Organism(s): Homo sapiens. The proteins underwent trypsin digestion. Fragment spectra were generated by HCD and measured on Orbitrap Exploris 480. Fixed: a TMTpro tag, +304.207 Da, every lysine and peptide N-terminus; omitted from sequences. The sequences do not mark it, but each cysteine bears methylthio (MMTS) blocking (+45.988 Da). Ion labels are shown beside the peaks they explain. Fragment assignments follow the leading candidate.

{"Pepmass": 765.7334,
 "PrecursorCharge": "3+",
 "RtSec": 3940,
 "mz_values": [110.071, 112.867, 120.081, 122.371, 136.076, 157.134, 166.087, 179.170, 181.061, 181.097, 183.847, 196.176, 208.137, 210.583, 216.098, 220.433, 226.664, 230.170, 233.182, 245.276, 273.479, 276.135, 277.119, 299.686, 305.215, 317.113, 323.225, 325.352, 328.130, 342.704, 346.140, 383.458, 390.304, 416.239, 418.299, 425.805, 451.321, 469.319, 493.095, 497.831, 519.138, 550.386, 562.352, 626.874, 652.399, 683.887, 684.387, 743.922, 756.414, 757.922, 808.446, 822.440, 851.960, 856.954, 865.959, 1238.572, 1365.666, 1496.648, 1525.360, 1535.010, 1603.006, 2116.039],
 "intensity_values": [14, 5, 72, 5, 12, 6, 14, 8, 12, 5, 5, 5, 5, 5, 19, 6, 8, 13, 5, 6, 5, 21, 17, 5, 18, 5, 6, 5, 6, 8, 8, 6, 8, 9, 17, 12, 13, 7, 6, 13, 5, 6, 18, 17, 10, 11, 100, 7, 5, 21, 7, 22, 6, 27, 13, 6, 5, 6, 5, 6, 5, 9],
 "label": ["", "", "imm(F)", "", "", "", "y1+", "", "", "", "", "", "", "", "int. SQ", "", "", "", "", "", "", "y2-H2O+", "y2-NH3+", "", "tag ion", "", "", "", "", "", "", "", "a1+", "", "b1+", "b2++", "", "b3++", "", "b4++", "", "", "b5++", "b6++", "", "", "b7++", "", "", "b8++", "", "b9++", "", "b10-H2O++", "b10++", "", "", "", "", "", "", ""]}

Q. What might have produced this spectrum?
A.
  IKSGEEDFESLASQF	0.99

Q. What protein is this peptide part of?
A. Peptidyl-prolyl cis-trans isomerase NIMA-interacting 1 (PIN1, Q13526), residues 96 to 110.

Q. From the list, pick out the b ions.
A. b1, b2, b3, b4, b5, b6, b7, b8, b9 and b10.

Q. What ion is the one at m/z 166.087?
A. It is y1+ at m/z 166.087: the last residue (F), charge 1+.